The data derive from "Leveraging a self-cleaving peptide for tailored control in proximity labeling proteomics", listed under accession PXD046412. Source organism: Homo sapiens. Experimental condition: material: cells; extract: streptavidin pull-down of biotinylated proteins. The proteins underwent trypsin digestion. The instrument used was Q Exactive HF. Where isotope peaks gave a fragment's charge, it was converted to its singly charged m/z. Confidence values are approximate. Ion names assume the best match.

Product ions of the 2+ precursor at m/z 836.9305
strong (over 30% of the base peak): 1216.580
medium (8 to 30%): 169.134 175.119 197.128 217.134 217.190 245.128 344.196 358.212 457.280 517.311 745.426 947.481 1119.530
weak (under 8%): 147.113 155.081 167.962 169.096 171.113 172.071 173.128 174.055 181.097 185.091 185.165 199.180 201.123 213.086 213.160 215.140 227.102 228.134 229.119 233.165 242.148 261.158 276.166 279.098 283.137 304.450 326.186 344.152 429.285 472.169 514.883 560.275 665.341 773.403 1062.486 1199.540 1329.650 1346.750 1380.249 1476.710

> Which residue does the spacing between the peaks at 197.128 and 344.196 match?
The gap equals 147.068 and corresponds to phenylalanine (F), which has a residue mass of 147.068.

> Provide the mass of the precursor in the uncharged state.
The m/z less the proton mass (1.00728), all multiplied by 2, is 1671.846 Da.

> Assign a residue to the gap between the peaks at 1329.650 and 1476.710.
Taking the difference yields 147.060, in agreement with phenylalanine (F), residue mass 147.068.

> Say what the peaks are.
- 175.119: y1 +R
- 276.166: y2 +T
- 517.311: y4 +QL
- 745.426: y6 +LD
- 947.481: y8 +SD
- 1119.530: y10 +GD
- 560.275: y10(2+)
- 1216.580: y11 +P
- 1329.650: y12 +L
- 665.341: y12(2+)
- 1476.710: y13 +F
- 197.128: b2 +VP
- 344.196: b3 +F
- 457.280: b4 +L
- 1199.540: y11-NH3
- 326.186: b3-H2O
- 169.134: a2
- 429.285: a4
- 155.081: PG internal
- 201.123: DL-CO internal
- 215.140: LT internal
- 217.134: PF-CO internal
- 229.119: DL internal
- 233.165: FL-CO internal
- 242.148: QL internal
- 245.128: PF internal
- 261.158: FL internal
- 358.212: PFL internal
- 472.169: PGDSD internal

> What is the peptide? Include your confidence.
VPFLPGDSDLDQLTR
Confidence: 99%
Alternative assignments: none

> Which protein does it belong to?
Cyclin-dependent kinase 7 (CDK7, P50613), residues 210 to 224.